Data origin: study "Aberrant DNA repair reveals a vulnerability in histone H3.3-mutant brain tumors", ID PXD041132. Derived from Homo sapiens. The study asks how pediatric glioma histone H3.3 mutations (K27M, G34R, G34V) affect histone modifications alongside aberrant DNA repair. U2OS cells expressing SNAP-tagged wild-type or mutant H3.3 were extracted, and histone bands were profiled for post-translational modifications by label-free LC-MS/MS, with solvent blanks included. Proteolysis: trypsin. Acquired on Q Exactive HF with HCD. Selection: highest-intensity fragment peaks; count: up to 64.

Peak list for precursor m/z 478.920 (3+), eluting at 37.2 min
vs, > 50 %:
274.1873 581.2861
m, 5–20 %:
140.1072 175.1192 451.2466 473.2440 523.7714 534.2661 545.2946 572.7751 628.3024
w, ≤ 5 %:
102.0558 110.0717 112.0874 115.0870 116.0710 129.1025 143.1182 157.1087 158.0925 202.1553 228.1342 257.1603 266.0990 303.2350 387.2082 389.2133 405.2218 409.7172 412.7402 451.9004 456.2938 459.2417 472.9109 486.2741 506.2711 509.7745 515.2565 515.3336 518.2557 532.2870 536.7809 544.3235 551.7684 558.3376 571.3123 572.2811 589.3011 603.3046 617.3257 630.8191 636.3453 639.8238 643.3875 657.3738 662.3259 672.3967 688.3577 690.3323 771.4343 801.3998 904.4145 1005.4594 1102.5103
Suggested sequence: RTFEQRVEDVR (confidence 99%)
Calculated mass: 1433.7375 Da; Share of listed intensity explained: 76%; Bond coverage: 10 of 10; Measured neutral mass: 1433.738 Da; Stretches of unproven order: none
Ion assignments: 175.1192 is y1, 274.1873 is y2, 389.2133 is y3, 518.2557 is y4, 617.3257 is y5, 451.2466 is y7^2+, 589.3011 is y9^2+, 639.8238 is y10^2+, 405.2218 is b3, 534.2661 is b4, 662.3259 is b5, 409.7172 is b6^2+, 523.7714 is b8^2+, 581.2861 is b9^2+, 630.8191 is b10^2+, 157.1087 is y1-18, 158.0925 is y1-17, 257.1603 is y2-17, 801.3998 is b6-17, 515.2565 is b8-17^2+, 572.2811 is b9-18^2+, 572.7751 is b9-17^2+, 506.2711 is a4, 472.9109 is prec-18^3+, 473.2440 is prec-17^3+, 102.0558 is immonium E, 112.0874 is immonium R-17